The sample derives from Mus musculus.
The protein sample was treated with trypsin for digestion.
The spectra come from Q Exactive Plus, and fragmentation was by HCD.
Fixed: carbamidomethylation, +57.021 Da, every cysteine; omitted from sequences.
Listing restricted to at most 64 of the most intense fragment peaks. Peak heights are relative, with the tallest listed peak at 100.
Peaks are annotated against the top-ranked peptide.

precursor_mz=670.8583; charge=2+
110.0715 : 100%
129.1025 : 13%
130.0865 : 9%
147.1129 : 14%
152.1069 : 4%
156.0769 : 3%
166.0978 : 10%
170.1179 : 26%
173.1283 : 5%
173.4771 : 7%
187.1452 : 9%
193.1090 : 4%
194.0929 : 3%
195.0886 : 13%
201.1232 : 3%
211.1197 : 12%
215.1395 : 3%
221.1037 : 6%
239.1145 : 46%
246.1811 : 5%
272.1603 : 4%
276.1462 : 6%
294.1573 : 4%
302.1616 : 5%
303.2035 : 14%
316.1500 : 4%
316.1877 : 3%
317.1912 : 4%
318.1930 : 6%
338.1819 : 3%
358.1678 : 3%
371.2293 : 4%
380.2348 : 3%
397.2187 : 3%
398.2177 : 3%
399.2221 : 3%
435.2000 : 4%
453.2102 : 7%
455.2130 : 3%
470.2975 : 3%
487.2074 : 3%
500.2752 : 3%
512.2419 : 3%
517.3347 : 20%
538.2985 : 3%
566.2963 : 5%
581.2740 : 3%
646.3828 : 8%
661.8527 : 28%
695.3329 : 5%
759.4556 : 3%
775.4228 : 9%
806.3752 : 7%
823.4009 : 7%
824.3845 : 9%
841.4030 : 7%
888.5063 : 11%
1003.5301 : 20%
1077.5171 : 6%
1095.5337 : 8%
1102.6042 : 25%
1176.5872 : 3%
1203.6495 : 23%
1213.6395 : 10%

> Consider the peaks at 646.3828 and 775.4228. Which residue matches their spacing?
It works out to 129.0400, which fits glutamate (E) (residue mass 129.0426).

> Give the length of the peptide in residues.
A total of 11 residues.

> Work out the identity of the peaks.
- y1 +K, 147.1129
- y2 +V, 246.1811
- y3 +G, 303.2035
- y4 +K[hydroxyisobutyryl], 517.3347
- y5 +E, 646.3828
- y6 +E, 775.4228
- y7 +I, 888.5063
- y8 +D, 1003.5301
- y9 +V, 1102.6042
- y10 +T, 1203.6495
- b2 +HT, 239.1145
- b3 +V, 338.1819
- b4 +D, 453.2102
- b5 +I, 566.2963
- b6 +E, 695.3329
- b7 +E, 824.3845
- b9 +K[hydroxyisobutyryl]G, 1095.5337
- y1-H2O, 129.1025
- y1-NH3, 130.0865
- b2-H2O, 221.1037
- b4-H2O, 435.2000
- b7-H2O, 806.3752
- b9-H2O, 1077.5171
- b10-H2O, 1176.5872
- a2, 211.1197
- a5, 538.2985
- prec-H2O++, 661.8527
- internal TV-CO, 173.1283
- internal TV, 201.1232
- internal K[hydroxyisobutyryl]G, 272.1603
- internal TVD, 316.1500
- internal K[hydroxyisobutyryl]GV, 371.2293
- internal DIEE, 487.2074
- internal EK[hydroxyisobutyryl]GV, 500.2752
- H immonium, 110.0715

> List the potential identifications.
HTVDIEEK[hydroxyisobutyryl]GVK
Assignment confidence: very likely

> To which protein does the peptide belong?
Septin-5 (Septin5, Q9Z2Q6), residues 91 to 101 (shared; other genes: 1).

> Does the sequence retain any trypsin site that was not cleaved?
There are none.